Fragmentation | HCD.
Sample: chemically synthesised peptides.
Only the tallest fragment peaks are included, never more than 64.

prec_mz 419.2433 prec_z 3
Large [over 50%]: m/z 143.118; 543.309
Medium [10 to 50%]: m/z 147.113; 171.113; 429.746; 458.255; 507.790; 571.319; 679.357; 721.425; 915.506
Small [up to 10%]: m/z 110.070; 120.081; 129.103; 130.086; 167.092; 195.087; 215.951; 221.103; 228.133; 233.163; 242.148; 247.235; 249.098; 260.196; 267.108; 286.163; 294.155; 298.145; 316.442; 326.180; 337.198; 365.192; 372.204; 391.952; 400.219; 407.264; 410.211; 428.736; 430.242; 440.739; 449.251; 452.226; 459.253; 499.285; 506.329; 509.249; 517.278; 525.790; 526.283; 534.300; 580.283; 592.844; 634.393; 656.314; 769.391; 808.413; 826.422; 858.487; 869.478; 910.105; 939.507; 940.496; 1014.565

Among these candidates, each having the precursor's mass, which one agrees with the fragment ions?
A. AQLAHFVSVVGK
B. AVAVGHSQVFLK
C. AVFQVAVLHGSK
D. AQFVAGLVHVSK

B - AVAVGHSQVFLK.

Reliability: high
Fragment assignments: 110.070 is immonium H, 120.081 is immonium F, 129.103 is y1-H2O, 130.086 is y1-NH3, 143.118 is a2, 147.113 is y1, 167.092 is internal GH-CO, 171.113 is b2, 195.087 is internal GH, 228.133 is internal QV, 242.148 is b3, 260.196 is y2, 294.155 is internal VGH, 365.192 is internal AVGH, 407.264 is y3, 429.746 is y7++, 449.251 is y8-H2O++, 452.226 is internal HSQV, 458.255 is y8++, 506.329 is y4, 507.790 is y9++, 534.300 is y10-H2O++, 543.309 is y10++, 592.844 is y11++, 634.393 is y5, 721.425 is y6, 858.487 is y7, 915.506 is y8, 1014.565 is y9